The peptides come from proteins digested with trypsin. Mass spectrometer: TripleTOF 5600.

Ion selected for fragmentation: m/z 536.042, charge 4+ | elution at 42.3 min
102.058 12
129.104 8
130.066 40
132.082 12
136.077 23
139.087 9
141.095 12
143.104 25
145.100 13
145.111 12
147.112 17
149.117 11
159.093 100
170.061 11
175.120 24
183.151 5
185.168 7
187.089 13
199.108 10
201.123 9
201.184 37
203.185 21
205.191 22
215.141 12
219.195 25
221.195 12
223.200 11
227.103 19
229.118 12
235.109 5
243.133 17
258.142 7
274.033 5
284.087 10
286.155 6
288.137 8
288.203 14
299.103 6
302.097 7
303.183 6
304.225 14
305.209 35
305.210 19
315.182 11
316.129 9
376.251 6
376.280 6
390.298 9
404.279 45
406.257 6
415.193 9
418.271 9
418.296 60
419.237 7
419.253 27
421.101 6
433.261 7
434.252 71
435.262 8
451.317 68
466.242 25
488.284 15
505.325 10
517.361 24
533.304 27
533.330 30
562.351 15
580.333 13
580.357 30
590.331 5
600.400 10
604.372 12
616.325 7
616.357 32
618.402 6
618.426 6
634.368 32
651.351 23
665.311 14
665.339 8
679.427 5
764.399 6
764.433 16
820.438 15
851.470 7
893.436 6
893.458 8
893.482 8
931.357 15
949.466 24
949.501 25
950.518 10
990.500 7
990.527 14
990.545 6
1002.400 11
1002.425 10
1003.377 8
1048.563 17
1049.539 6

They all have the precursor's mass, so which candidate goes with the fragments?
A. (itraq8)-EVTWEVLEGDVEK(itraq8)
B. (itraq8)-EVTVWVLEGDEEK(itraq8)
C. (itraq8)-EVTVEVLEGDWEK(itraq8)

Answer A: (itraq8)-EVTWEVLEGDVEK(itraq8).

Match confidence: secure, 99%
Identified fragments: 159.093 (immonium W); 284.087 (internal EGD-H2O); 302.097 (internal EGD); 305.210 (whole tag); 406.257 (a1); 415.193 (internal WEV); 434.252 (b1); 451.317 (y1); 505.325 (a2); 533.330 (b2); 562.351 (y2-H2O); 580.357 (y2); 616.357 (b3-H2O); 634.368 (b3); 679.427 (y3); 820.438 (b4); 851.470 (y5); 949.501 (b5); 1048.563 (b6)